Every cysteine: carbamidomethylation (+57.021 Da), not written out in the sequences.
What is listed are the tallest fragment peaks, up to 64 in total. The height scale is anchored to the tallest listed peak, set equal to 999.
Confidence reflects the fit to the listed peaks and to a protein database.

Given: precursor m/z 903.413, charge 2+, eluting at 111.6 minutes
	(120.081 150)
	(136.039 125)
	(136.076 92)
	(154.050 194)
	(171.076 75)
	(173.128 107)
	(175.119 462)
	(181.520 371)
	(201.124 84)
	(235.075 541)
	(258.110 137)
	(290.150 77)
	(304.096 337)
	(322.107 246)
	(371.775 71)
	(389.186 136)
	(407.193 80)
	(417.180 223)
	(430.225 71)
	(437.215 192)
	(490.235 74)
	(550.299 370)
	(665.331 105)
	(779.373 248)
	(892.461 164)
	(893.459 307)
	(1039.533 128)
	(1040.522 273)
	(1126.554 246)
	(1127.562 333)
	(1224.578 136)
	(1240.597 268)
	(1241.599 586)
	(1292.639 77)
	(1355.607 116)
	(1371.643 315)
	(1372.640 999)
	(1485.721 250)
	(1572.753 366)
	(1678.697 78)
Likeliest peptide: SM[+15.9949]SIMNSFINDIFDR (confident, 99%)
Formula: C77H120N20O26S2
Calculated monoisotopic mass: 1804.8124 Da
Organism: Toxoplasma gondii
Precursor neutral mass: 1804.811 Da
Assigned peaks:
m/z 235.08: b2
m/z 175.12: y1
m/z 550.30: y4
m/z 304.10: b3-H2O
m/z 1127.56: y9 M+1
m/z 1371.64: y11
m/z 1240.60: y10
m/z 779.37: y6
m/z 322.11: b3
m/z 1126.55: y9
m/z 417.18: b4-H2O
m/z 437.22: y3
m/z 892.46: y7
m/z 120.08: imm F
m/z 258.11: b3-CH4SO
m/z 1039.53: y8
m/z 173.13: int(SI-CO)
m/z 665.33: y5
m/z 201.12: int(SI)
m/z 290.15: y2
m/z 171.08: b2-CH4SO

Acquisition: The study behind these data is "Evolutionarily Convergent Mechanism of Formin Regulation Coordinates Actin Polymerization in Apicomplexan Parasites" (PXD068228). Taxon: Toxoplasma gondii ME49. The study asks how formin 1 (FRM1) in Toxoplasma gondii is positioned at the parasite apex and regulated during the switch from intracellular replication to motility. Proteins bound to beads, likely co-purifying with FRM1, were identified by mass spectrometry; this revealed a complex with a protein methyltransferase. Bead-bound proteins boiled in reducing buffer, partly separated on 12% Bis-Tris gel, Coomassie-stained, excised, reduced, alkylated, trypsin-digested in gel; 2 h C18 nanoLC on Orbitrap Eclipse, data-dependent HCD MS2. Proteolysis was carried out with trypsin. Acquisition instrument: Orbitrap Eclipse.